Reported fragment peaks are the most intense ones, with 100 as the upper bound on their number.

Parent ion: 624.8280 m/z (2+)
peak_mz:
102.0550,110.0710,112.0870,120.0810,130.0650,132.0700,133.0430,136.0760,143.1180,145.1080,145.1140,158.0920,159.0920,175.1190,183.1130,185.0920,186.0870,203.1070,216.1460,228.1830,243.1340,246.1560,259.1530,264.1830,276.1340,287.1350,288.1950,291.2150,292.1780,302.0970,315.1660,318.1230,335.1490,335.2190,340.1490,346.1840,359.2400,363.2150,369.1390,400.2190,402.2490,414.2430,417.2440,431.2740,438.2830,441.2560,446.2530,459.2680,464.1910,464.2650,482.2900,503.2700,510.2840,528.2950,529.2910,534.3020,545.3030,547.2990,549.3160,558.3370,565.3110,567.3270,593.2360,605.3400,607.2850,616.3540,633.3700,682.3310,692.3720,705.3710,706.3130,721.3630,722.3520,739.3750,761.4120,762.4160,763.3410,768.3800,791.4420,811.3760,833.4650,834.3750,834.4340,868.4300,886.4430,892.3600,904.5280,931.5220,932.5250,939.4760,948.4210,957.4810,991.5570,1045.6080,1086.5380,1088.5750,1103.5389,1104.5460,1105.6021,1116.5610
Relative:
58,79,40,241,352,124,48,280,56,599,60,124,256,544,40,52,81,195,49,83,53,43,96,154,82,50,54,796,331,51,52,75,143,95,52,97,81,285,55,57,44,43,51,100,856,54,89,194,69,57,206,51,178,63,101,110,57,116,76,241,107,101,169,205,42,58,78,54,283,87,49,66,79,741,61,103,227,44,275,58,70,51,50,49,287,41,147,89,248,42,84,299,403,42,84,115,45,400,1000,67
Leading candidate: (itraq4)-FAFN(deam)GEFK(itraq4) (80%)
Precursor neutral mass: 1247.641 Da
Peak annotations:
| m/z | ion |
|---|---|
| 102.06 | imm(E) |
| 120.08 | imm(F) |
| 145.11 | intact tag |
| 264.18 | a1 |
| 291.22 | y1 |
| 292.18 | b1 |
| 302.10 | int. N(deam)GE |
| 335.22 | a2 |
| 363.22 | b2 |
| 438.28 | y2 |
| 482.29 | a3 |
| 510.28 | b3 |
| 549.32 | y3-H2O |
| 567.33 | y3 |
| 682.33 | b5 |
| 721.36 | y5-H2O |
| 722.35 | y5-NH3 |
| 739.38 | y5 |
| 811.38 | b6 |
| 868.43 | y6-H2O |
| 886.44 | y6 |
| 939.48 | y7-H2O |
| 957.48 | y7 |

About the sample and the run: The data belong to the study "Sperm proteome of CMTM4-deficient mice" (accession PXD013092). Organism: Mus musculus. The sample: material: sperm; itraq mix: Cmtm4 knockout and wild type. Proteins were cut into peptides with trypsin. Spectra from Q Exactive.